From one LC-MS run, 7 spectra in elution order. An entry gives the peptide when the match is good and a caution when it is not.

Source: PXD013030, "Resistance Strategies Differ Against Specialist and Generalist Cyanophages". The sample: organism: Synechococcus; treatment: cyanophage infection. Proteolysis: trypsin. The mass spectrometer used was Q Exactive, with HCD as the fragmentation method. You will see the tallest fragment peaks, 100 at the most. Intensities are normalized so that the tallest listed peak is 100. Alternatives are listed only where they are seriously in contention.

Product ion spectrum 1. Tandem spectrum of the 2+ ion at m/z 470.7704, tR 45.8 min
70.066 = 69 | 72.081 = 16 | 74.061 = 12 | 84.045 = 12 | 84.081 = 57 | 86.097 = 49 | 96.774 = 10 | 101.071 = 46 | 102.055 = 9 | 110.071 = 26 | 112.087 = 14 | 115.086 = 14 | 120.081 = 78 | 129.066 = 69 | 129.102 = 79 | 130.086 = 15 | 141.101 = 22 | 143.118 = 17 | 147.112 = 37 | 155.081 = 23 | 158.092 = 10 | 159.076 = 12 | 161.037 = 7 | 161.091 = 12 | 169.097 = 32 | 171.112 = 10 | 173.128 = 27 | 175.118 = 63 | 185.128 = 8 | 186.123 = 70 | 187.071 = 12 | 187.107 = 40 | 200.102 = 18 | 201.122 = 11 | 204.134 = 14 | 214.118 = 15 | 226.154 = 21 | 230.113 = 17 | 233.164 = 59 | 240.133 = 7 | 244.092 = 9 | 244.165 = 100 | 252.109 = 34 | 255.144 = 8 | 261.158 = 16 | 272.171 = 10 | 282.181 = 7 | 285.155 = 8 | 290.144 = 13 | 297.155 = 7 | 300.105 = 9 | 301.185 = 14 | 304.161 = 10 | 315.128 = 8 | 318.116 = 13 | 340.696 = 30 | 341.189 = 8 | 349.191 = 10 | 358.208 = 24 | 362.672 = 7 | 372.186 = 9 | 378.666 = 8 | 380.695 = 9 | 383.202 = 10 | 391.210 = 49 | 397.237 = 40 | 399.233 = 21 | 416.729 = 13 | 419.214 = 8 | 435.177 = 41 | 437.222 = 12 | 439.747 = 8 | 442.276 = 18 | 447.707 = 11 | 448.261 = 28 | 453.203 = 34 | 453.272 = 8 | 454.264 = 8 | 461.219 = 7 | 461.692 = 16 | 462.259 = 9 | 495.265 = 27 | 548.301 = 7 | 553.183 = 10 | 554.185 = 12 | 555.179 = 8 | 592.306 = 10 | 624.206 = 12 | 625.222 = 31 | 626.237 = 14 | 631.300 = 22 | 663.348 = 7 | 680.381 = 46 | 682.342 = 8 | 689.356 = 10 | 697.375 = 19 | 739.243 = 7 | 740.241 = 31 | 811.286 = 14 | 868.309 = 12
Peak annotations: 147.112 = y1; 244.165 = y2; 358.208 = y3; 495.265 = y4; 680.381 = y5; 340.696 = y5²⁺; 397.237 = y6²⁺; 261.158 = b2; 697.375 = b5; 349.191 = b5²⁺; 129.102 = y1-H2O; 130.086 = y1-NH3; 226.154 = y2-H2O; 663.348 = y5-NH3; 233.164 = a2; 462.259 = precursor-NH3²⁺; 437.222 = internal-K[+57.0215]HN; 70.066 = P immonium; 84.081 = K-NH3 immonium; 86.097 = L/I immonium; 110.071 = H immonium; 120.081 = F immonium
Matches:
1. FLK[+57.0215]HNPK [0.75]

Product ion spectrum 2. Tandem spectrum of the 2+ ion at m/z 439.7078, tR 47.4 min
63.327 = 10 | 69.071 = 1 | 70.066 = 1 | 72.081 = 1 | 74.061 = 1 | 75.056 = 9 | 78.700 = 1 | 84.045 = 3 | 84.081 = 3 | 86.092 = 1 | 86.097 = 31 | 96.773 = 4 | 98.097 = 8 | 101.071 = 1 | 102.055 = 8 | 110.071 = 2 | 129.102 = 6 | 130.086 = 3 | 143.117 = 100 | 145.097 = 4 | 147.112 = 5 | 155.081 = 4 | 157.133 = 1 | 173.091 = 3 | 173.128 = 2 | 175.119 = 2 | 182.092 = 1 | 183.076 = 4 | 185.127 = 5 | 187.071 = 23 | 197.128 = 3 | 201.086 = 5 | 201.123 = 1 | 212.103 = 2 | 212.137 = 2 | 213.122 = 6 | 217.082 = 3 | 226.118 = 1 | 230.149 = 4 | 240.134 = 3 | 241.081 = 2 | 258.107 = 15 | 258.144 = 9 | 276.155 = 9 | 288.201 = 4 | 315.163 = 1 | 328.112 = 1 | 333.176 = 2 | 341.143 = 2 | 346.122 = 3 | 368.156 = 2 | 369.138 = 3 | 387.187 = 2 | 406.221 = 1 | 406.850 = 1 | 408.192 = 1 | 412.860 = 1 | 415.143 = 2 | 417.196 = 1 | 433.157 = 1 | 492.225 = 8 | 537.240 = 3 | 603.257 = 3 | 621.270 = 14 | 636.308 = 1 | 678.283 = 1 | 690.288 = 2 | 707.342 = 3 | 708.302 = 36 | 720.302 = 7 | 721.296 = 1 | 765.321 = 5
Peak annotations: 147.112 = y1; 276.155 = y2; 492.225 = y4; 621.270 = y5; 708.302 = y6; 258.144 = b2; 387.187 = b3; 603.257 = b5; 129.102 = y1-H2O; 130.086 = y1-NH3; 690.288 = y6-H2O; 240.134 = b2-H2O; 143.117 = a1; 230.149 = a2; 217.082 = internal-SE; 328.112 = internal-ESE-H2O; 346.122 = internal-ESE; 433.157 = internal-SESE; 84.045 = E-H2O immonium; 84.081 = K-NH3 immonium; 86.097 = L/I immonium; 102.055 = E immonium
Matches:
1. [+57.0215]-ISESEEK [0.45]

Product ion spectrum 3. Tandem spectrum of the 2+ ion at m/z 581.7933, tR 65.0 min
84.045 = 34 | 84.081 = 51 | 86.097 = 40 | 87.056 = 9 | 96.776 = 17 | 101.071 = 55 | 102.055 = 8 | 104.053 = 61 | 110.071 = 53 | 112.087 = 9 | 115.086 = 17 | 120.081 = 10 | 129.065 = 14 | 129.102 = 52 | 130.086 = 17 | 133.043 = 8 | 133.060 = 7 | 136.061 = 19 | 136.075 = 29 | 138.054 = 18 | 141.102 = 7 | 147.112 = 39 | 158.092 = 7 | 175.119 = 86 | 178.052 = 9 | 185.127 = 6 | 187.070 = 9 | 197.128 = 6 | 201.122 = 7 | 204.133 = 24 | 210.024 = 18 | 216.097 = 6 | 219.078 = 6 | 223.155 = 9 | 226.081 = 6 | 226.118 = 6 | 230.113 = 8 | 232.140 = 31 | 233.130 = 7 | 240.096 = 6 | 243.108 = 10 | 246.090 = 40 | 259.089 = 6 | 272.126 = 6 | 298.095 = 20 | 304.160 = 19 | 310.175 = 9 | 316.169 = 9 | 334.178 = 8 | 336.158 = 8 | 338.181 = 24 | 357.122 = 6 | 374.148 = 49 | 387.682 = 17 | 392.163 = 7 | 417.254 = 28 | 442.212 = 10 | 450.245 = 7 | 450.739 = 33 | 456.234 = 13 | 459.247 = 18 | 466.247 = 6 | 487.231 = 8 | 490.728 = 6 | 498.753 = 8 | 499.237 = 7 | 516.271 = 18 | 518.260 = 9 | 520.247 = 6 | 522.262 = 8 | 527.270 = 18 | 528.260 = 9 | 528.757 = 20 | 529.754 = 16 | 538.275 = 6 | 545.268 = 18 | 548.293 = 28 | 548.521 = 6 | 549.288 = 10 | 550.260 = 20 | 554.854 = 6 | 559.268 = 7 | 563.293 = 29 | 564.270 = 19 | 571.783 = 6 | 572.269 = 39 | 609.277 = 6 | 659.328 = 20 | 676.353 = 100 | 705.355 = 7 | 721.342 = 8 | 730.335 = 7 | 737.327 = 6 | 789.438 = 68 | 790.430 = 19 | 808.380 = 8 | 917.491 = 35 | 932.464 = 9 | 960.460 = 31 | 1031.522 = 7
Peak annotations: 175.119 = y1; 232.140 = y2; 417.254 = y3; 548.293 = y4; 676.353 = y5; 789.438 = y6; 917.491 = y7; 459.247 = y7²⁺; 1031.522 = y8; 516.271 = y8²⁺; 246.090 = b2; 374.148 = b3; 487.231 = b4; 158.092 = y1-NH3; 659.328 = y5-NH3; 450.739 = y7-NH3²⁺; 357.122 = b3-NH3; 84.045 = Q-NH3 immonium; 86.097 = L/I immonium; 87.056 = N immonium; 101.071 = Q immonium; 104.053 = M immonium; 112.087 = R-NH3 immonium
Matches:
1. MNQIQMK[+57.0215]GR [0.75]

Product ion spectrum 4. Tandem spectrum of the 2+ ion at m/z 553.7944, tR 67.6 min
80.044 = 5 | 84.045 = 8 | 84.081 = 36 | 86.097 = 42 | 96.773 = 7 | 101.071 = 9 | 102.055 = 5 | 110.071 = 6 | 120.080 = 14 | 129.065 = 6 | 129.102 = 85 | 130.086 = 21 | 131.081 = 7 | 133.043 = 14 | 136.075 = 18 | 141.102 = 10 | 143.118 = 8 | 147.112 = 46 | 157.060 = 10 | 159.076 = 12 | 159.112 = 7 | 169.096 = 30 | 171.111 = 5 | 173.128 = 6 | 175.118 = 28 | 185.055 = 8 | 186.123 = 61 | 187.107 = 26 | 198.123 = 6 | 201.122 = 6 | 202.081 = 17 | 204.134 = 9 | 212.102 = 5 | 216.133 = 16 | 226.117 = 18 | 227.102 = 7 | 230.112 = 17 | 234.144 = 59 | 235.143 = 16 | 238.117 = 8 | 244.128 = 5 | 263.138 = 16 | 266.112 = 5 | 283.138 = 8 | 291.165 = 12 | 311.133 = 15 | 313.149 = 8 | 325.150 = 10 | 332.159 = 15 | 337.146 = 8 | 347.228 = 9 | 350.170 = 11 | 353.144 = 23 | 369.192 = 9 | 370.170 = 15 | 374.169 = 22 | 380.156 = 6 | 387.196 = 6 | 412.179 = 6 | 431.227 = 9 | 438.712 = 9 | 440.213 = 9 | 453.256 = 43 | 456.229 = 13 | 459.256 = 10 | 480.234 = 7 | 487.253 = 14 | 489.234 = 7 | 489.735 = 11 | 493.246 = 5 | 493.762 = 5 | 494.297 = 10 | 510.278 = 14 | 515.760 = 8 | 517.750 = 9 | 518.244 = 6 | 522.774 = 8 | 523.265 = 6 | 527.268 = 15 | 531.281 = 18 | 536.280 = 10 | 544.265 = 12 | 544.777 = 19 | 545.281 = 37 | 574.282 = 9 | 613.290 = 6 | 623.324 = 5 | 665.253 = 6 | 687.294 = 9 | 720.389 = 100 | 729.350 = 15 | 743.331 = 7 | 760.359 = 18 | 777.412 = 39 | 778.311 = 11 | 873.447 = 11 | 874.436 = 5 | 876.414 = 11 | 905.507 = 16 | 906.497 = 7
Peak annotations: 147.112 = y1; 234.144 = y2; 347.228 = y3; 494.297 = y4; 720.389 = y6; 905.507 = y7; 453.256 = y7²⁺; 510.278 = y8²⁺; 202.081 = b2; 387.196 = b3; 613.290 = b5; 760.359 = b6; 873.447 = b7; 129.102 = y1-H2O; 130.086 = y1-NH3; 216.133 = y2-H2O; 185.055 = b2-NH3; 370.170 = b3-NH3; 743.331 = b6-NH3; 545.281 = precursor-NH3²⁺; 374.169 = internal-PEF; 487.253 = internal-PEFI; 574.282 = internal-PEFIS; 84.045 = E-H2O immonium; 84.081 = K-NH3 immonium; 86.097 = L/I immonium; 102.055 = E immonium; 120.080 = F immonium
Matches:
1. SNK[+57.0215]PEFISK [0.75]

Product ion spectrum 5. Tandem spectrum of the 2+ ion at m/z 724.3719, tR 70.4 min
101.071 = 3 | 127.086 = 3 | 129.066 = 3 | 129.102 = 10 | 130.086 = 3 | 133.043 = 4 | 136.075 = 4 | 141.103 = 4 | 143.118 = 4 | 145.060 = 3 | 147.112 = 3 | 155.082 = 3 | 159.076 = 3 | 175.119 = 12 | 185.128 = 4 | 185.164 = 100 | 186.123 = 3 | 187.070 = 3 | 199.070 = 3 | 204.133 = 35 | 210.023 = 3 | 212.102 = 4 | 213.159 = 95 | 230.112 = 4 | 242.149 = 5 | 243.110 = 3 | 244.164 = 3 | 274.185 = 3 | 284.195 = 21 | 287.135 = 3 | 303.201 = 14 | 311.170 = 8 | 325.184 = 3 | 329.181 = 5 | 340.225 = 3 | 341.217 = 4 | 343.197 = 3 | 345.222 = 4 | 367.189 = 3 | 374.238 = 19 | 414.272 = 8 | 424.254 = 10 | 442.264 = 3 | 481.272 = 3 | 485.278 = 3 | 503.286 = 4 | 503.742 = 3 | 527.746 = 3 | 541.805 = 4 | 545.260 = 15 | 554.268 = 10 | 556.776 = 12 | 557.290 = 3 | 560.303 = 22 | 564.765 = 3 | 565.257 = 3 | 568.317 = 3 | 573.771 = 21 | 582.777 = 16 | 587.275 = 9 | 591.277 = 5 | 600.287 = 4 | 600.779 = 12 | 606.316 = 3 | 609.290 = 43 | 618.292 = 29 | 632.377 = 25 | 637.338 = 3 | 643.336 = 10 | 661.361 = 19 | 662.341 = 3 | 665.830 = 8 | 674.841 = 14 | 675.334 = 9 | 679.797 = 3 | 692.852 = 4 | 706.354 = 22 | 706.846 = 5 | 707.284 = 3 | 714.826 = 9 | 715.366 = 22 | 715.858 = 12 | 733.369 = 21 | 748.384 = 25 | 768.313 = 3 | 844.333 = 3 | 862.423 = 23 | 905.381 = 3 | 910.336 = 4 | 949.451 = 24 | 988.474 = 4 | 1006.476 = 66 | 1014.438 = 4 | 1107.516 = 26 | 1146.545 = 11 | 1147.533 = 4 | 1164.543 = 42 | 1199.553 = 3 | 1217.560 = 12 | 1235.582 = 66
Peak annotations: no assignments
Matches: not identified

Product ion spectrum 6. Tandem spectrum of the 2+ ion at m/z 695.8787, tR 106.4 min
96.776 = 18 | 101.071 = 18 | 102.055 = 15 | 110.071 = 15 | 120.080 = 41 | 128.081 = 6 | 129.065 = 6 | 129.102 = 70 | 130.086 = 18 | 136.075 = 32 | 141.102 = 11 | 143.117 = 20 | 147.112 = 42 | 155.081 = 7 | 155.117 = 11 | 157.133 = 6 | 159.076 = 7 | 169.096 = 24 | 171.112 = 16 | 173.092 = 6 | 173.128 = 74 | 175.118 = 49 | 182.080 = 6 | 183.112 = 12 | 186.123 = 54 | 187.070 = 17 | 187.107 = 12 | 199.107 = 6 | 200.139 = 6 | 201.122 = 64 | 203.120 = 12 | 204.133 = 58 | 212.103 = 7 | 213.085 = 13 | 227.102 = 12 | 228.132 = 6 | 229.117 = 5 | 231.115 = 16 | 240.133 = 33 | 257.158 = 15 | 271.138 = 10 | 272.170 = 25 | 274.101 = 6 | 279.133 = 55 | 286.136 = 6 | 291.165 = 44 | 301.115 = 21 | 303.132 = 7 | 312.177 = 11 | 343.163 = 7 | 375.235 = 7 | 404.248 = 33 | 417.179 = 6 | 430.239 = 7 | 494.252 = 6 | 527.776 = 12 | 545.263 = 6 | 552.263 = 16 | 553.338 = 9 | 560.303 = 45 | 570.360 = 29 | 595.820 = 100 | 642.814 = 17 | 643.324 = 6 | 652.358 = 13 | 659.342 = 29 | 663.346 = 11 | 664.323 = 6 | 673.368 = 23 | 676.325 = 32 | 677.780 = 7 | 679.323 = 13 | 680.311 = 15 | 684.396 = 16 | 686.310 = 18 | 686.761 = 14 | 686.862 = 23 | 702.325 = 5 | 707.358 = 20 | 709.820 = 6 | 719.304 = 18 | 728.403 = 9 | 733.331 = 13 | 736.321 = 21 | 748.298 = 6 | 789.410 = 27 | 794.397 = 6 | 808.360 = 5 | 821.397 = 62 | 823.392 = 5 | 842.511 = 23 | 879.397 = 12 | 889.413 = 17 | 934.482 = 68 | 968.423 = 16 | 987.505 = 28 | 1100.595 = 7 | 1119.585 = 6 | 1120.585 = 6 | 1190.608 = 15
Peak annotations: 147.112 = y1; 204.133 = y2; 291.165 = y3; 404.248 = y4; 707.358 = y7; 821.397 = y8; 934.482 = y9; 1119.585 = y10; 560.303 = y10²⁺; 595.820 = y11²⁺; 652.358 = y12²⁺; 201.122 = b2; 570.360 = b5; 684.396 = b6; 987.505 = b9; 494.252 = b9²⁺; 1100.595 = b10; 129.102 = y1-H2O; 130.086 = y1-NH3; 186.123 = y2-H2O; 187.107 = y2-NH3; 183.112 = b2-H2O; 553.338 = b5-NH3; 173.128 = a2; 686.862 = precursor-H2O²⁺; 1120.585 = y10 13C
Matches:
1. SLAK[+57.0215]LNTSDLSGK [0.90]

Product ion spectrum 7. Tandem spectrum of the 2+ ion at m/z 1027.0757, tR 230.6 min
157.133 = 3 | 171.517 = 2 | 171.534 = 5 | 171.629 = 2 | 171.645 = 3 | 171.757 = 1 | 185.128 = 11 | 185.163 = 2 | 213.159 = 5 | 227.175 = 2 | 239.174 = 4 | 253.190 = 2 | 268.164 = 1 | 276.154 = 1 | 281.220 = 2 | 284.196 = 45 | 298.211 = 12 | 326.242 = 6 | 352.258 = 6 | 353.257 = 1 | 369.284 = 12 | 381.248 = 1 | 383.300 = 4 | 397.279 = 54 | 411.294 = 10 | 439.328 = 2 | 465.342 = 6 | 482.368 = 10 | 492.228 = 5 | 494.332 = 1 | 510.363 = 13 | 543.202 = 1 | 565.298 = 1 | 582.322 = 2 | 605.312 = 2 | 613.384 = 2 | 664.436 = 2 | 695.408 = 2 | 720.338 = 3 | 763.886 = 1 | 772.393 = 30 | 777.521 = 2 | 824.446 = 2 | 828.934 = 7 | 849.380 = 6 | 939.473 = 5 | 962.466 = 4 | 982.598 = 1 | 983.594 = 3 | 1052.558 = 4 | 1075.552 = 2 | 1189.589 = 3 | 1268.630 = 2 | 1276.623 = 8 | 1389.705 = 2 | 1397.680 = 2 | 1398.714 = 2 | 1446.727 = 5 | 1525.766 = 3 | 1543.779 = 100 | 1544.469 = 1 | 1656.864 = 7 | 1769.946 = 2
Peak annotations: no assignments
Matches: unidentified